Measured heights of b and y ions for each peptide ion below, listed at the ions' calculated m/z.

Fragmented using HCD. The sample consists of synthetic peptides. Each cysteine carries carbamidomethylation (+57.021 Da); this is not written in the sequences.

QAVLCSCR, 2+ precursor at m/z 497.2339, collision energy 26
175.119	3	y1
200.103	18	b2
291.610	4	y4(2+)
299.171	18	b3
335.150	5	y2
348.152	24	y5(2+)
397.686	6	y6(2+)
412.255	4	b4
422.182	40	y3
433.205	1	y7(2+)
582.212	100	y4
695.296	82	y5
794.365	50	y6
819.349	1	b7
865.402	9	y7

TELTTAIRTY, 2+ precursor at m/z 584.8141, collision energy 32
182.081	7	y1
231.098	100	b2
283.129	4	y2
344.182	13	b3
362.703	1	y6(2+)
413.227	1	y7(2+)
439.230	13	y3
445.229	4	b4
546.277	1	b5
552.314	22	y4
617.314	1	b6
623.351	32	y5
724.399	62	y6
825.446	84	y7
886.499	2	b8
938.531	70	y8
987.547	1	b9
1067.573	3	y9

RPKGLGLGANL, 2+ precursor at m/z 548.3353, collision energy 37
132.102	24	y1
246.145	54	y2
254.161	33	b2
276.684	1	b5(2+)
305.195	3	b6(2+)
317.182	3	y3
361.737	17	b7(2+)
374.203	3	y4
382.256	18	b3
390.248	13	b8(2+)
425.767	26	b9(2+)
439.278	12	b4
482.788	54	b10(2+)
544.309	2	y6
552.362	30	b5
609.383	46	b6
722.467	56	b7
779.489	59	b8
842.509	2	y9
850.526	100	b9
939.562	2	y10
964.569	37	b10

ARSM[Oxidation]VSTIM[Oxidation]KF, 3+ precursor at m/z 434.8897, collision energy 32
158.092	1	b3(2+)
166.086	15	y1
228.146	7	b2
231.610	13	b4(2+)
277.654	1	y4(2+)
294.181	28	y2
315.178	32	b3
324.660	9	b6(2+)
441.217	32	y3
462.213	100	b4
554.301	12	y4
561.281	26	b5
648.313	5	b6
655.348	12	y5
742.380	7	y6
749.361	5	b7

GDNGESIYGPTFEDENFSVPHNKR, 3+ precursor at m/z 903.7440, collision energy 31
173.056	3	b2
175.119	11	y1
277.662	1	y4(2+)
287.099	3	b3
303.214	4	y2
326.188	2	y5(2+)
344.120	4	b4
417.257	6	y3
473.163	2	b5
492.772	1	y8(2+)
554.316	4	y4
560.195	2	b6
614.315	1	y10(2+)
651.369	100	y5
671.829	1	y11(2+)
673.279	1	b7
736.350	1	y12(2+)
750.437	8	y6
809.884	3	y13(2+)
837.469	15	y7
860.408	1	y14(2+)
908.934	13	y15(2+)
937.445	22	y16(2+)
984.537	8	y8
1018.977	16	y17(2+)
1075.519	3	y18(2+)
1098.580	8	y9
1119.035	5	y19(2+)
1183.556	1	y20(2+)
1212.067	1	y21(2+)
1227.623	8	y10
1342.650	8	y11
1471.692	7	y12
1618.761	3	y13
1719.808	2	y14
1816.861	1	y15

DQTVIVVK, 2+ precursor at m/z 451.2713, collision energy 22
147.113	10	y1
244.093	49	b2
246.181	10	y2
279.205	1	y5(2+)
329.729	1	y6(2+)
345.140	7	b3
345.250	13	y3
393.758	2	y7(2+)
444.209	2	b4
458.334	17	y4
557.293	2	b5
557.402	22	y5
656.361	2	b6
658.450	100	y6
755.430	1	b7

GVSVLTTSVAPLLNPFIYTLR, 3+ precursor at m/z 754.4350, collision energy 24
157.097	7	b2
175.119	13	y1
389.251	9	y3
455.263	60	y7(2+)
512.285	17	y8(2+)
552.314	31	y4
665.398	26	y5
673.895	13	y11(2+)
709.414	11	y12(2+)
745.409	5	b8
812.466	19	y6
852.988	5	y15(2+)
909.519	100	y7
915.515	5	b10
1023.562	40	y8
1125.651	11	b12
1136.646	11	y9
1238.735	5	b13
1346.783	9	y11

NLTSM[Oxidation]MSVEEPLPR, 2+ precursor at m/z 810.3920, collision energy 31
175.119	15	y1
228.134	60	b2
272.172	31	y2
329.182	20	b3
482.309	83	y4
611.351	41	y5
740.394	64	y6
839.462	44	y7
926.494	100	y8
1057.535	73	y9
1204.570	17	y10
1291.602	40	y11
1392.650	25	y12

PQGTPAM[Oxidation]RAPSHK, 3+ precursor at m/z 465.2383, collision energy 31
147.113	40	y1
226.119	55	b2
283.140	10	b3
284.172	11	y2
371.204	3	y3
384.188	13	b4
457.237	6	y8(2+)
468.257	9	y4
505.764	47	y9(2+)
512.256	6	b10(2+)
539.294	5	y5
555.772	6	b11(2+)
556.287	11	y10(2+)
584.798	100	y11(2+)
624.301	11	b12(2+)
648.828	38	y12(2+)
699.313	13	b7
1010.520	7	y9
1168.589	4	y11

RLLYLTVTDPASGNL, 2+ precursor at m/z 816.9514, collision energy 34
132.102	2	y1
246.145	11	y2
270.192	2	b2
303.166	3	y3
383.277	7	b3
390.198	5	y4
430.274	2	b7(2+)
461.235	1	y5
480.797	3	b8(2+)
538.311	1	b9(2+)
546.340	10	b4
558.288	23	y6
586.837	7	b10(2+)
622.356	1	b11(2+)
659.424	17	b5
665.872	1	b12(2+)
673.315	1	y7
694.383	1	b13(2+)
760.472	16	b6
774.363	1	y8
859.540	16	b7
960.588	13	b8
1075.615	100	b9
1172.667	1	b10
1243.704	13	b11
1330.737	5	b12
1387.758	6	b13